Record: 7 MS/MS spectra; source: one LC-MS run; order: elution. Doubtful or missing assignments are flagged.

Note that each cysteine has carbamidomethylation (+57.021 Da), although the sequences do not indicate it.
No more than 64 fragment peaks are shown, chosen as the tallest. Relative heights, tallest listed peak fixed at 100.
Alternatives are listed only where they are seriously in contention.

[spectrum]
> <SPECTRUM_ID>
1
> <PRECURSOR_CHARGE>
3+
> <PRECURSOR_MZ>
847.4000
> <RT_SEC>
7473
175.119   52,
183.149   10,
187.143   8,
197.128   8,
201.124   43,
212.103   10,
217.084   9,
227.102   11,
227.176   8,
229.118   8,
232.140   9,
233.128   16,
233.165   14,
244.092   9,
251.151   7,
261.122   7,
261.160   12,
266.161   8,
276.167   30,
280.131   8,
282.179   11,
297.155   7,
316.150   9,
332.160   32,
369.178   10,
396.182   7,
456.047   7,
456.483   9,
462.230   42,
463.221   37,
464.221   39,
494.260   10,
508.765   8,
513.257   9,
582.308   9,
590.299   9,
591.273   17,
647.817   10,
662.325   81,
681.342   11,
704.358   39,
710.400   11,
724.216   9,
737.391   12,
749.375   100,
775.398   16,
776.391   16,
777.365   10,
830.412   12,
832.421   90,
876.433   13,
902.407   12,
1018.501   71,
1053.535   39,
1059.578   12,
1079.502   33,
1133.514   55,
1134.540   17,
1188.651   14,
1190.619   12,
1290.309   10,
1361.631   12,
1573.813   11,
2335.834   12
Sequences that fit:
#1 YPALHKPENQ[Deamidated]DIDWGALEGETR, uncertain, 45%
#2 YPALHKPEN[Deamidated]QDIDWGALEGETR, uncertain, 40%
The site of the modification is ambiguous.
Protein match: Plastin-2 (LCP1, P13796)
Assignments, assuming the first: 175.119 y1; 233.128 a2; 261.122 b2; 276.167 y2; 282.179 int(PAL); 332.160 b3; 462.230 y4; 582.308 b5; 590.299 b10(2+); 591.273 y5; 647.817 b11(2+); 704.358 y6; 710.400 b6; 775.398 y7; 832.421 y8; 1018.501 y9; 1133.514 y10; 1361.631 y12

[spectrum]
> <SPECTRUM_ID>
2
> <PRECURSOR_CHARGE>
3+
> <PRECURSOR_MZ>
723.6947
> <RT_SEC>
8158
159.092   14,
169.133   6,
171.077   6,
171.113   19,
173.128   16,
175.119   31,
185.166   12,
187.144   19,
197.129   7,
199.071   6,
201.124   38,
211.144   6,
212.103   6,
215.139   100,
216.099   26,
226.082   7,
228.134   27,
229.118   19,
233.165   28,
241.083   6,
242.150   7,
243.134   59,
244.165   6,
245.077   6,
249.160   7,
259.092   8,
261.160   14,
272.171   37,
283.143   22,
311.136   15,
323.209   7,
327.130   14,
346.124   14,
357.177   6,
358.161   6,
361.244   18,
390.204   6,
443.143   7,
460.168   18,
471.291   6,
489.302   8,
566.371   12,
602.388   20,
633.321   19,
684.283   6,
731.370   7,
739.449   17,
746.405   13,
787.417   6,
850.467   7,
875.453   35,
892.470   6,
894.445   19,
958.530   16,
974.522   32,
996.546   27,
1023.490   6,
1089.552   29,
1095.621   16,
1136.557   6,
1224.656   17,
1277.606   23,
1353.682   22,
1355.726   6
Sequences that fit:
#1 LENTEDIEEVEQHIQTIK at M+1, probable, 85%
Modifications: none
Backbone bonds with an ion: 9 of 17
Protein match: Lysosomal cobalamin transport escort protein LMBD1 (LMBRD1, Q9NUN5)
Order taken from the database: L1-E2, T4-E8, E11-Q12, T16-K18
Assignments: 215.139 a2; 243.134 b2; 346.124 int(TED); 357.177 b3; 358.161 int(EDI); 361.244 y3; 460.168 int(NTED); 471.291 y4-H2O; 489.302 y4; 602.388 y5; 684.283 b6-H2O; 739.449 y6; 996.546 y8; 1095.621 y9; 1224.656 y10

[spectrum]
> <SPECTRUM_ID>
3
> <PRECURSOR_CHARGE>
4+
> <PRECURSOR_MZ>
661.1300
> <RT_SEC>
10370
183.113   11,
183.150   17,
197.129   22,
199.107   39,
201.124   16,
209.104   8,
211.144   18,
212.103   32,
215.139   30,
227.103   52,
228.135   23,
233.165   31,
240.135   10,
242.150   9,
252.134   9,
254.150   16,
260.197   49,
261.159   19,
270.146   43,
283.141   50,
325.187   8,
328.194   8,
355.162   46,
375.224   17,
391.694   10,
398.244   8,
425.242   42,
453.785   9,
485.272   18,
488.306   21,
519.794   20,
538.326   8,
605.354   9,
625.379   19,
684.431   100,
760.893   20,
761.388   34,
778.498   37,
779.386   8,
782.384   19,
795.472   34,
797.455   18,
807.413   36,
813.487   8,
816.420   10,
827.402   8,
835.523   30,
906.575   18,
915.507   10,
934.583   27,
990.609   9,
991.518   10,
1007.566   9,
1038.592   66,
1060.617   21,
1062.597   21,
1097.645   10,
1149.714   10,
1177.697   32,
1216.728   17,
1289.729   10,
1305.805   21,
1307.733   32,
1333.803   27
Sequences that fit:
#1 GVAGALRPLVQATVPATPEQPVLDLK at M+1, favoured, 75%
#2 GVAGALRPLVQ[Deamidated]ATVPATPEQPVLDLK, outside chance, 10%
Assignments, assuming the first: 228.135 b3; 242.150 int(GAL); 252.134 int(PAT-H2O); 260.197 y2; 270.146 int(PAT); 325.187 int(QPV); 355.162 int(PEQ); 375.224 y3; 425.242 int(PVLD); 488.306 y4; 519.794 y9(2+); 538.326 int(PVLDL); 625.379 b7; 684.431 y6; 795.472 y7-NH3; 835.523 b9; 934.583 b10; 1038.592 y9; 1216.728 b13-H2O; 1289.729 y12-H2O; 1305.805 a14; 1307.733 y12; 1333.803 b14

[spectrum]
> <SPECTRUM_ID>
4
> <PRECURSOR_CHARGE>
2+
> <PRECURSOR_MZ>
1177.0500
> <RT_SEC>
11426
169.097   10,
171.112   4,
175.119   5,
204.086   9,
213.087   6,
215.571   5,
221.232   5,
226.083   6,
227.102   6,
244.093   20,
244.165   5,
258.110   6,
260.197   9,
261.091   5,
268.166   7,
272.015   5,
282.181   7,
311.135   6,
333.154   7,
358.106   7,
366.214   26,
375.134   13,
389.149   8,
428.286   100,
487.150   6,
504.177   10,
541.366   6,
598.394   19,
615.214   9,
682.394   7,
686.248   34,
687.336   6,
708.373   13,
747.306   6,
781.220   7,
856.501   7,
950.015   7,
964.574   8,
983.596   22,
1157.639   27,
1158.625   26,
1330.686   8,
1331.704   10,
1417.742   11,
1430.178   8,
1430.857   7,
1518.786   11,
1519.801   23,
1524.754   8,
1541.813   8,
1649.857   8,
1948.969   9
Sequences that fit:
#1 QDMEQAMTSSEMANSLGLPALK at M+1, probable, 90%
Modifications: none
Backbone bonds with an ion: 11 of 21
Protein match: ADP-ribosylation factor-like protein 1 (ARL1, P40616)
Order taken from the database: Q1-D2, Q5-M7, S10-M12, A13-L16, P19-A20, L21-K22
Assignments: 169.097 int(PA); 171.112 int(LG); 226.083 b2-H2O; 244.093 b2; 258.110 int(EQ); 260.197 y2; 261.091 int(ME); 268.166 int(GLP); 282.181 int(LPA); 358.106 b3-NH3; 375.134 b3; 389.149 int(MEQ); 428.286 y4; 487.150 b4-NH3; 504.177 b4; 541.366 y5; 598.394 y6; 615.214 b5-NH3; 686.248 b6-NH3; 983.596 y10; 1330.686 y13; 1417.742 y14; 1518.786 y15; 1519.801 y15+i

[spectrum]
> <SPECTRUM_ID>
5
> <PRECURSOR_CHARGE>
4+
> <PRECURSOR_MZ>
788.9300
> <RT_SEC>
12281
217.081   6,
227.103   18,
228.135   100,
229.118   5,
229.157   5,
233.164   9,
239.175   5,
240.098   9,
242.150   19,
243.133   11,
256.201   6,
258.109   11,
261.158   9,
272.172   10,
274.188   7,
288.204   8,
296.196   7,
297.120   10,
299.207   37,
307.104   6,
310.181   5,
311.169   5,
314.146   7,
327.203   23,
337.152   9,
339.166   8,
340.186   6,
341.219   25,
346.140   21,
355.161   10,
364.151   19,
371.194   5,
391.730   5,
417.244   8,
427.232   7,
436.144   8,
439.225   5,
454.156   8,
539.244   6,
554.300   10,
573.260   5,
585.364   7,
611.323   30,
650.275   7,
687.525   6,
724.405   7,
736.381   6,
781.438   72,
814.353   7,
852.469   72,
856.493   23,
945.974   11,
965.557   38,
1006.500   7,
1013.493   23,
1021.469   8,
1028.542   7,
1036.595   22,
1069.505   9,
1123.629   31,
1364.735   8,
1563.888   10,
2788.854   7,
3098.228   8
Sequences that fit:
#1 VGAVLEQGQLQNTLHAQLQSALAGLGHEIR at M+1, uncertain, 60%
#2 VGAVLEQGQLQN[Deamidated]TLHAQLQSALAGLGHEIR, outside chance, 5%
#3 VGAVLEQGQLQ[Deamidated]NTLHAQLQSALAGLGHEIR, outside chance, 5%
#4 VGAVLEQ[Deamidated]GQLQNTLHAQLQSALAGLGHEIR, outside chance, 5%
Assignments, assuming the first: 228.135 b3; 240.098 int(EQ-H2O); 242.150 int(QL); 243.133 int(LE); 258.109 int(EQ); 288.204 y2; 299.207 a4; 314.146 int(QGQ); 327.203 b4; 341.219 int(GAVL); 371.194 int(LEQ); 417.244 y3; 427.232 int(QGQL); 554.300 y4; 611.323 y5; 724.405 y6; 781.438 y7; 852.469 y8; 965.557 y9; 1036.595 y10; 1123.629 b11; 1563.888 y15

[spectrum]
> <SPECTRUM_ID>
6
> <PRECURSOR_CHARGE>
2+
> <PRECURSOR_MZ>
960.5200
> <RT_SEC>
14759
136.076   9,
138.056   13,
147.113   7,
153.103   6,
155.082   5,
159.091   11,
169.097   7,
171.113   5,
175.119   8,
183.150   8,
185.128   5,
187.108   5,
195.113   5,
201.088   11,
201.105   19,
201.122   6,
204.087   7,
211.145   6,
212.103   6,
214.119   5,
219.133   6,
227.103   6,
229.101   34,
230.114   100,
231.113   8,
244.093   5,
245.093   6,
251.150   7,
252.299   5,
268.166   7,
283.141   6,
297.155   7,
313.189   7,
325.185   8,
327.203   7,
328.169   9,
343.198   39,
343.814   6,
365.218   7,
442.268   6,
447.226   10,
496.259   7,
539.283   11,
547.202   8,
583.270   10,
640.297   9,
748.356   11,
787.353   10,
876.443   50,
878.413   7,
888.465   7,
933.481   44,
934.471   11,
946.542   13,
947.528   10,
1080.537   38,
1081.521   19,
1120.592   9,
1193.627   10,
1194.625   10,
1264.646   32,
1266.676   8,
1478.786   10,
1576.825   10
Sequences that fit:
#1 TQLVNVAIFGPPWMAFK at M+1, probable, 90%
Modifications: none
Backbone bonds with an ion: 10 of 16
Protein match: Cell surface glycoprotein MUC18 (MCAM, P43121)
Order taken from the database: T1-Q2, N5-V6, F9-G10, P11-W13, A15-F16
Assignments: 147.113 y1; 155.082 int(GP); 159.091 imm. W; 171.113 int(VA); 185.128 int(AI); 195.113 int(PP); 212.103 b2-H2O; 214.119 int(VN); 230.114 b2; 313.189 int(VNV); 325.185 b3-H2O; 327.203 int(LVN); 343.198 b3; 365.218 y3; 442.268 b4; 496.259 y4; 539.283 b5-NH3; 583.270 int(PPWMA); 876.443 y7; 1080.537 y9; 1193.627 y10; 1194.625 y10+i; 1264.646 y11; 1576.825 y14

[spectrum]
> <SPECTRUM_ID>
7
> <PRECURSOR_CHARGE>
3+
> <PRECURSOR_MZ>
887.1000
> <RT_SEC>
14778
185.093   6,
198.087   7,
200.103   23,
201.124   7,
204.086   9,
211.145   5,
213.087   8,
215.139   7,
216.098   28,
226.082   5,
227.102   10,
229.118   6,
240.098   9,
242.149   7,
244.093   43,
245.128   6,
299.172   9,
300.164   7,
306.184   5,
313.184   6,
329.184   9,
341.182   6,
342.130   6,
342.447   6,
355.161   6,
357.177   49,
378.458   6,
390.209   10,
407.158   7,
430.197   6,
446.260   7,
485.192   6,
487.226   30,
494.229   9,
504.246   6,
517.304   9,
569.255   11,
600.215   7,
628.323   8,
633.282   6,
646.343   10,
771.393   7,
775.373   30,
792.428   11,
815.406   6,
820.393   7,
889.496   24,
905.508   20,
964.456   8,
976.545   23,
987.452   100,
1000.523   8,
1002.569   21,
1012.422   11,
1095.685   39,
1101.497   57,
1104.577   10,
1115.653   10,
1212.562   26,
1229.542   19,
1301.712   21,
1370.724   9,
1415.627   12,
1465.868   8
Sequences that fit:
#1 NELFSQLVAQLWQNPDEQQSQR at M+1, uncertain, 55%
#2 NELFSQLVAQ[Deamidated]LWQNPDEQQSQR, outside chance, 20%
#3 NELFSQ[Deamidated]LVAQLWQNPDEQQSQR, outside chance, 10%
Protein match: Unconventional myosin-XVB (MYO15B, Q96JP2)
Assignments, assuming the first: 185.093 int(PD-CO); 200.103 int(AQ); 213.087 int(PD); 216.098 a2; 226.082 b2-H2O; 242.149 int(QL); 244.093 b2; 299.172 int(VAQ); 329.184 a3; 342.130 int(PDE); 357.177 b3; 390.209 y3; 487.226 b4-NH3; 494.229 y8(2+); 504.246 b4; 628.323 y5-H2O; 775.373 y6; 815.406 b7-NH3; 987.452 y8; 1101.497 y9; 1229.542 y10; 1415.627 y11

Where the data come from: This one is from Homo sapiens. Recorded for this sample: material: colon mucosa biopsy (sigmoid); clinical group: ulcerative colitis (non-inflamed tissue); method: nanoLC C18, Q Exactive Plus, positive DDA, label-free. Proteins were cut into peptides with trypsin. The data were collected using HCD fragmentation.